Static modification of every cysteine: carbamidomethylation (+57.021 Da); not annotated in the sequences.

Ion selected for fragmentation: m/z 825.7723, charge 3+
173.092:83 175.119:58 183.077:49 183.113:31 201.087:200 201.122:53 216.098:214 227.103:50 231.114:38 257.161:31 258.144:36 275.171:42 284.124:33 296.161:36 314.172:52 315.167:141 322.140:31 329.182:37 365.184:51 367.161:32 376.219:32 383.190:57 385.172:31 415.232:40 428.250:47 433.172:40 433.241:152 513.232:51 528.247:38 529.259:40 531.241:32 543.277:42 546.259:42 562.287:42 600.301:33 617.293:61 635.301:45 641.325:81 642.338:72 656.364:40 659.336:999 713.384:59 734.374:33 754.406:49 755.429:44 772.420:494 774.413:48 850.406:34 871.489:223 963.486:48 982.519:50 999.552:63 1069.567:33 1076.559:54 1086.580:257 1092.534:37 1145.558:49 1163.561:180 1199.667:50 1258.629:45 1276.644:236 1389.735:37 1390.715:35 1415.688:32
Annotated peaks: 173.092 -> a2; 183.077 -> b2-H2O; 183.113 -> internal LS-H2O; 201.087 -> b2; 201.122 -> internal LS; 216.098 -> internal SQ; 227.103 -> internal PE; 257.161 -> y2-H2O; 258.144 -> y2-NH3; 275.171 -> y2; 284.124 -> internal PEG; 296.161 -> b3-H2O; 314.172 -> b3; 315.167 -> internal KDA; 322.140 -> internal SYA; 329.182 -> internal ISQ; 376.219 -> y3; 383.190 -> b4-H2O; 385.172 -> internal PEGT; 415.232 -> y4-H2O; 428.250 -> internal KDAL; 433.241 -> y4; 513.232 -> internal PEGTQ; 546.259 -> b5-H2O; 562.287 -> y5; 617.293 -> b6-H2O; 635.301 -> b6; 641.325 -> y6-H2O; 659.336 -> y6; 734.374 -> b7; 754.406 -> y7-H2O; 772.420 -> y7; 871.489 -> y8; 982.519 -> y9-NH3; 999.552 -> y9; 1086.580 -> y10; 1145.558 -> b11-H2O; 1163.561 -> b11; 1199.667 -> y11; 1258.629 -> b12-H2O; 1276.644 -> b12; 1389.735 -> b13
Matches: {"EALSYAVDKDALISQVLPEGTQK": "very strong"}
Intensity explained: 83%
Backbone bonds with an ion: 15 of 22
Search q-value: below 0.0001

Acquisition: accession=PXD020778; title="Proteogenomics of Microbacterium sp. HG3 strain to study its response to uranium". Sampled organism(s): Microbacterium sp. Conditions of this sample: strain: HG3. The digesting enzyme was trypsin. Instrument = Q Exactive HF.